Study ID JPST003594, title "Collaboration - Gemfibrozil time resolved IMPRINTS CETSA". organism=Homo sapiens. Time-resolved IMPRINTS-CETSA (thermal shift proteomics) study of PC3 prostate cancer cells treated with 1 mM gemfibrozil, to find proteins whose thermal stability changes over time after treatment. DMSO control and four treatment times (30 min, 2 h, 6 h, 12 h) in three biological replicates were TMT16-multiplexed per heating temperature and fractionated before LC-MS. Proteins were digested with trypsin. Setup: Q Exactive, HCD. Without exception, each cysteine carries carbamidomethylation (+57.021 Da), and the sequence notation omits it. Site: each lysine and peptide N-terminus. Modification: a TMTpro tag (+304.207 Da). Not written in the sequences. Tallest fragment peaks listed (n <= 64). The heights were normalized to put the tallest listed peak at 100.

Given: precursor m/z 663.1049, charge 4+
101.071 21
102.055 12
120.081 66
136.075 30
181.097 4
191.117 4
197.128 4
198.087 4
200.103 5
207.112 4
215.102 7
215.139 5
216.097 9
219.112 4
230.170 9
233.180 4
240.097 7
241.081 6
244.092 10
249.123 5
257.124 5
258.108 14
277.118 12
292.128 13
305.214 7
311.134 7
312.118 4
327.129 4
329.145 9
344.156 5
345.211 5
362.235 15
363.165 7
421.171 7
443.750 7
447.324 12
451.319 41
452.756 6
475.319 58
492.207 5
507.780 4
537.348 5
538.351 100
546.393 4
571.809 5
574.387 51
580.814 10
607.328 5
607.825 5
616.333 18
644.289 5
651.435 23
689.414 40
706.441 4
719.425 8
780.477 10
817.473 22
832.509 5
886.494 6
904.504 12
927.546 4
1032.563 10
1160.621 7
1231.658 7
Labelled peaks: 451.32 is y1, 538.35 is y2, 651.44 is y3, 780.48 is y4, 927.55 is y5, 362.24 is b1, 475.32 is b2, 574.39 is b3, 689.41 is b4, 817.47 is b5, 904.50 is b6, 1032.56 is b7, 1160.62 is b8, 1231.66 is b9, 886.49 is b6-H2O, 447.32 is a2, 546.39 is a3, 191.12 is int. AF-CO, 198.09 is int. QS-H2O, 200.10 is int. QA, 215.10 is int. VD, 216.10 is int. QS, 219.11 is int. AF, 240.10 is int. QE-H2O, 244.09 is int. DQ, 249.12 is int. FE-CO, 257.12 is int. QQ, 258.11 is int. QE, 277.12 is int. FE, 292.13 is int. YQ, 311.13 is int. QEA-H2O, 329.15 is int. QEA, 344.16 is int. QSQ, 363.17 is int. QAY, 421.17 is int. YQE, 492.21 is int. AYQE, 101.07 is immonium Q, 102.06 is immonium E, 120.08 is immonium F, 136.08 is immonium Y, 305.21 is tag ion
What it could be:
  GIVDQSQQAYQEAFEISK | secure, 99%
Theoretical neutral mass: 2648.3943 Da | Error: -1.4 ppm | Explained intensity: 84% | Neutral mass: 2648.390 Da